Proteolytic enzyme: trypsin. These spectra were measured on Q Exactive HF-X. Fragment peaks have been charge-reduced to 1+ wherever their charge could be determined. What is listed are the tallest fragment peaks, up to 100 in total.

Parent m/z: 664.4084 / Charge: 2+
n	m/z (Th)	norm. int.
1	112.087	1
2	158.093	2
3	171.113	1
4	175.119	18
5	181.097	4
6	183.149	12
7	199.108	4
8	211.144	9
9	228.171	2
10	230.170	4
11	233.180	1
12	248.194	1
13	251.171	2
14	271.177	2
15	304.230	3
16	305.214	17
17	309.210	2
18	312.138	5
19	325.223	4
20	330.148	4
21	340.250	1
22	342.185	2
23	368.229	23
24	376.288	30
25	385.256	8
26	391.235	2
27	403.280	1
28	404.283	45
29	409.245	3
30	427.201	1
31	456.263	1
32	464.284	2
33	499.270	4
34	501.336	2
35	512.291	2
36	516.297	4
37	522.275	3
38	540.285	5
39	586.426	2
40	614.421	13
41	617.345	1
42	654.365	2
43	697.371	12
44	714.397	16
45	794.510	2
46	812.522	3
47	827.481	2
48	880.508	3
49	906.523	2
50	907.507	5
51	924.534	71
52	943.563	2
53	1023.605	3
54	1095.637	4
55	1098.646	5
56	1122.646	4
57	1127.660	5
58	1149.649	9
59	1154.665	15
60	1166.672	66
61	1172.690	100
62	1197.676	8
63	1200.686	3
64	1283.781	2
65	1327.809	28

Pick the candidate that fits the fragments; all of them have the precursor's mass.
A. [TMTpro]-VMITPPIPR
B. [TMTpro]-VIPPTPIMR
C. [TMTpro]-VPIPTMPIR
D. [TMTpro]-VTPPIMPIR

[TMTpro]-VPIPTMPIR, labeled C.

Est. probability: 99%
Fragment annotation: 175.12 -> y1 | 385.26 -> y3 | 516.30 -> y4 | 617.35 -> y5 | 714.40 -> y6 | 827.48 -> y7 | 924.53 -> y8 | 404.28 -> b1 | 501.34 -> b2 | 614.42 -> b3 | 812.52 -> b5 | 943.56 -> b6 | 158.09 -> y1-NH3 | 271.18 -> y2-NH3 | 368.23 -> y3-NH3 | 499.27 -> y4-NH3 | 697.37 -> y6-NH3 | 906.52 -> y8-H2O | 907.51 -> y8-NH3 | 794.51 -> b5-H2O | 376.29 -> a1 | 586.43 -> a3 | 1327.81 -> p | 171.11 -> int(PT-CO) | 181.10 -> int(PT-H2O) | 183.15 -> int(PI-CO) | 199.11 -> int(PT) | 211.14 -> int(PI) | 312.14 -> int(PTM-H2O) | 330.15 -> int(PTM) | 342.19 -> int(MPI) | 409.25 -> int(PIPT) | 427.20 -> int(PTMP) | 540.29 -> int(PIPTM) | 112.09 -> R-NH3 immonium | 305.21 -> intact tag